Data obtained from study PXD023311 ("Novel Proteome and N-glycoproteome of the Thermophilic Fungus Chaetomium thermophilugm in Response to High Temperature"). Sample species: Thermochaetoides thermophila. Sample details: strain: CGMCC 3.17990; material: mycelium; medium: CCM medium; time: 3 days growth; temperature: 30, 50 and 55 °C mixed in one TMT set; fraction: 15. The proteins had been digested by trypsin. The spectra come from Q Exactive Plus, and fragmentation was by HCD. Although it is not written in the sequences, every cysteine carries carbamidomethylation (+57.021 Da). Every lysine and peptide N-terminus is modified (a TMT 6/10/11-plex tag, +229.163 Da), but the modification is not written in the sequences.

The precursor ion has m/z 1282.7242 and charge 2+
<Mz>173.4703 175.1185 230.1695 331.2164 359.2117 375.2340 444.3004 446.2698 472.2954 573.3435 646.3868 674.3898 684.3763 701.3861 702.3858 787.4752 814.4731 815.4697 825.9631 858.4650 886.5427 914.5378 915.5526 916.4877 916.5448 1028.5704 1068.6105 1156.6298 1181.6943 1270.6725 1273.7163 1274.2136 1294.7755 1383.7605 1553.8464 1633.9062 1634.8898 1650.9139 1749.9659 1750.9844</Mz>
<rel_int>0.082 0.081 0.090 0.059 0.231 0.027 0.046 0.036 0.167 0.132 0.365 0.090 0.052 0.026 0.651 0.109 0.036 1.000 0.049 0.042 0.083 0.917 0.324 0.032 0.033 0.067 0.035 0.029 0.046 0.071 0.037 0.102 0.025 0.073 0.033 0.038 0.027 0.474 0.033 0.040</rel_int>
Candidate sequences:
1. ELTELVPGILNQLGPDSLASLR (99%)
Intensity explained: 89%; Protein match: Nascent polypeptide-associated complex subunit beta (CTHT_0014390, G0S1Q0); Order not fixed by the main ion series: P7-G8, L13-G14, P15-D16, S17-L18, S20-L21
Peak identities: {"y1": 175.12, "y3": 375.23, "y4": 446.27, "y6": 646.39, "y8": 858.47, "y10": 1028.57, "y11": 1156.63, "y12": 1270.67, "y13": 1383.76, "y16": 1650.91, "y16++": 825.96, "y17": 1749.97, "b1": 359.21, "b2": 472.30, "b3": 573.34, "b4": 702.39, "b5": 815.47, "b6": 914.54, "b8": 1068.61, "b9": 1181.69, "b10": 1294.78, "b4-H2O": 684.38, "a1": 331.22, "a2": 444.30, "a4": 674.39, "a5": 787.48, "a6": 886.54, "prec-H2O++": 1273.72, "prec-NH3++": 1274.21, "intact tag": 230.17}